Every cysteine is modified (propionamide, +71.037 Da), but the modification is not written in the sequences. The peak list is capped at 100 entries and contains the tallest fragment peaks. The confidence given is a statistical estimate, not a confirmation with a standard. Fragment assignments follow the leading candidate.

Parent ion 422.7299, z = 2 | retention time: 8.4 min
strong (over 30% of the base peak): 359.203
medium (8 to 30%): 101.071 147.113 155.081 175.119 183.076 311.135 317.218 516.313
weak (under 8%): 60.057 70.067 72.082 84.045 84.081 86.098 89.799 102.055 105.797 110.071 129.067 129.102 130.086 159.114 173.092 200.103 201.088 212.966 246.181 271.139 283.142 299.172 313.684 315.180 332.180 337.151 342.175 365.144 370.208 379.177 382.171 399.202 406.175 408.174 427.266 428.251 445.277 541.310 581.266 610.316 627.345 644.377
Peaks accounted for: 147.113 is y1 | 246.181 is y2 | 317.218 is y3 | 445.277 is y4 | 516.313 is y5 | 644.377 is y6 | 201.088 is b2 | 129.102 is y1-H2O | 130.086 is y1-NH3 | 427.266 is y4-H2O | 428.251 is y4-NH3 | 627.345 is y6-NH3 | 183.076 is b2-H2O | 311.135 is b3-H2O | 382.171 is b4-H2O | 581.266 is b6-H2O | 102.055 is a1 | 173.092 is a2 | 271.139 is internal AQA | 299.172 is internal QAV | 370.208 is internal AQAV | 399.202 is internal AQAQ | 72.082 is imm(V) | 84.045 is imm(E-H2O) | 84.081 is imm(K-NH3) | 101.071 is imm(Q)
Leading candidate: EAQAQAVK (99%)
PTMs: none
Molecular formula: C35H61N11O13
Monoisotopic mass: 843.4450 Da
Matched intensity: 48%
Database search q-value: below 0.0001
Protein: Plasmalemma vesicle associated protein (PLVAP, Q3ZC85)
Protein's organism: Bos taurus
Order not fixed by the main ion series: E1-A2

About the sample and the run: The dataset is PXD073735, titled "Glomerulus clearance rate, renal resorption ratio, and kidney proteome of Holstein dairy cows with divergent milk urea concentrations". Taxonomy: Bos taurus. The sample: strain: German Holstein; material: kidney cortex and medulla; medium: total mixed ration, 15% crude protein. The protease here was trypsin. The mass spectrometer used for acquisition was Q Exactive HF.